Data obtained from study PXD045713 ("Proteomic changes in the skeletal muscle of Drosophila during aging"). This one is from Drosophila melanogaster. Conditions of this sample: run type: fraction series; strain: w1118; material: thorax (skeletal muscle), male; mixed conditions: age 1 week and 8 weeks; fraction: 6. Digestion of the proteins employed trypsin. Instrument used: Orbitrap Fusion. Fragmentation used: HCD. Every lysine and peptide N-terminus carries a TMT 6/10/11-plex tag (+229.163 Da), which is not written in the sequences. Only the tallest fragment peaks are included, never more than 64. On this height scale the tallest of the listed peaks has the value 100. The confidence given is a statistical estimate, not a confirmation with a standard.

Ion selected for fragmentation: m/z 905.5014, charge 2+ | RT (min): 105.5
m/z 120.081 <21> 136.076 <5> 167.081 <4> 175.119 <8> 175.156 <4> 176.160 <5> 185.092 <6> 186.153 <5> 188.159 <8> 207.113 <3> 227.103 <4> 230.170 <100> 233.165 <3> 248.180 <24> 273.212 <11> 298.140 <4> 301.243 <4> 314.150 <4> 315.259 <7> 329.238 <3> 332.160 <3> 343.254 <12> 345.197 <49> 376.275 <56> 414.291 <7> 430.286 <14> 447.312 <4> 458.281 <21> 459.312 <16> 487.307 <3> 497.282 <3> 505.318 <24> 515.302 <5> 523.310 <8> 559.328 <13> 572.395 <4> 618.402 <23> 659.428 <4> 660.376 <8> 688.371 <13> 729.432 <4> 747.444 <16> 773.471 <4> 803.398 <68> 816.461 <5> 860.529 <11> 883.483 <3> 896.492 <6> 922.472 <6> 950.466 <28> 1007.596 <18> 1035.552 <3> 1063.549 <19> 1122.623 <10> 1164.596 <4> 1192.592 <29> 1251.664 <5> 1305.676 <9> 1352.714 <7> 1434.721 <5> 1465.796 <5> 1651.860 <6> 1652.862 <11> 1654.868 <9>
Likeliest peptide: DITEDFLEIEK 99%
Modified residues: only the fixed ones
Theoretical neutral mass: 1808.9813 Da
Cleavages seen: 10 of 10
From protein: Ankyrin 2, isoform U (Ank2, M9MRX4)
Position in protein: 1711-1721
Measured neutral mass: 1808.988 Da
Residues the ladder does not order: none
Fragment matches:
m/z 376.275: y1
m/z 505.318: y2
m/z 618.402: y3
m/z 747.444: y4
m/z 860.529: y5
m/z 1007.596: y6
m/z 1122.623: y7
m/z 1251.664: y8
m/z 1352.714: y9
m/z 1465.796: y10
m/z 345.197: b1
m/z 458.281: b2
m/z 559.328: b3
m/z 688.371: b4
m/z 803.398: b5
m/z 950.466: b6
m/z 1063.549: b7
m/z 1192.592: b8
m/z 1305.676: b9
m/z 1434.721: b10
m/z 487.307: y2-H2O
m/z 729.432: y4-H2O
m/z 430.286: a2
m/z 660.376: a4
m/z 922.472: a6
m/z 1035.552: a7
m/z 1164.596: a8
m/z 896.492: prec-H2O²⁺
m/z 120.081: imm(F)
m/z 230.170: tag ion